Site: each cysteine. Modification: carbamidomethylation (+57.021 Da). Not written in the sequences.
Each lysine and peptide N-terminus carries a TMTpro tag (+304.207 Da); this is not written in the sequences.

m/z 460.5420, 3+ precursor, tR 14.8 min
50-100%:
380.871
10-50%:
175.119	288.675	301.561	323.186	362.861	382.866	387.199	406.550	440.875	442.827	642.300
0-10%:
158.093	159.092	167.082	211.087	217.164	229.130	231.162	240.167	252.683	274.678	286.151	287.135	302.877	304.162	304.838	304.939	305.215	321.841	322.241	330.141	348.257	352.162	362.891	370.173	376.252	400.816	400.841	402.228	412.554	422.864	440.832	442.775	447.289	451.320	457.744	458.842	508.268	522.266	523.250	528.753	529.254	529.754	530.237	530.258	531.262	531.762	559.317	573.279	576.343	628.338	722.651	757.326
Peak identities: y1 +R (175.119), y2 +E (304.162), b1++ +R (231.162), b2 +D (576.343), b2++ (288.675), y1-NH3 (158.093), y2-H2O (286.151), y2-NH3 (287.135), y3-CH4SO (387.199), y4-CH4SO (573.279), b2-NH3 (559.317), b3-H3PO4++ (323.186), imm(W) (159.092), cleaved tag (305.215)
Top candidate: RDS[Phospho]WM[Oxidation]ER
Probability: 99%
Modified residues: phosphorylation on S3 and oxidation on M5 | Formula: C48[13C]7H88N15[15N]2O20PS | Monoisotopic mass: 1378.6025 Da | Mass error: +1.2 ppm | Intensity explained: 24% | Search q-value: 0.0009

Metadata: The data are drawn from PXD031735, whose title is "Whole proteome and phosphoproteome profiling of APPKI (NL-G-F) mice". This sample is of Mus musculus origin. Recorded for this sample: material: brain. The sample was digested using trypsin. The measurements used Q Exactive HF as the mass spectrometer and HCD for fragmentation.